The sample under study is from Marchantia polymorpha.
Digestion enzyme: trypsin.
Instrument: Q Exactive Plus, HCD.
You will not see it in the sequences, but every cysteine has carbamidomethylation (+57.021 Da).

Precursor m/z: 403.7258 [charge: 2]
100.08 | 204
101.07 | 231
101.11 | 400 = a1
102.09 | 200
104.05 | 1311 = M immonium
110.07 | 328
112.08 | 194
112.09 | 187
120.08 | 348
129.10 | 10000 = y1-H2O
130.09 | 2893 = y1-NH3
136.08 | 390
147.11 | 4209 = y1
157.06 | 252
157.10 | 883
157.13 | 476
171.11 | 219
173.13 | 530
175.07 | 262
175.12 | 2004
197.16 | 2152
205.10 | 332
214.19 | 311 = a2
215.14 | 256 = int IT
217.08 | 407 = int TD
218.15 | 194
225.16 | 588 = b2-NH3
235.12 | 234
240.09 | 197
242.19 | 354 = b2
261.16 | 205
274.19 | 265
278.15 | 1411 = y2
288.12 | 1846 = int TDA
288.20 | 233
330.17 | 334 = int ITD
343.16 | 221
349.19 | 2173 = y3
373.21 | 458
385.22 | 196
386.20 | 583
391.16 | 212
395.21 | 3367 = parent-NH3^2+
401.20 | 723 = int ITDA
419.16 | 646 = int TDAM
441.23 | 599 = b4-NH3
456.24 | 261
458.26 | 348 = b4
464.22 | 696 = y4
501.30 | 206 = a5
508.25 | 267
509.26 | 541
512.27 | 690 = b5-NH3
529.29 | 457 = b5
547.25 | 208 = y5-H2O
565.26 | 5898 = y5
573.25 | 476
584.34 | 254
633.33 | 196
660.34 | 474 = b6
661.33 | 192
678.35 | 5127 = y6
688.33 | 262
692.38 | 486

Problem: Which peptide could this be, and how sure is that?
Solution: KITDAMK (prob. 99%)

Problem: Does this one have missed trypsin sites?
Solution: Missed cleavage count: 1; located after K1.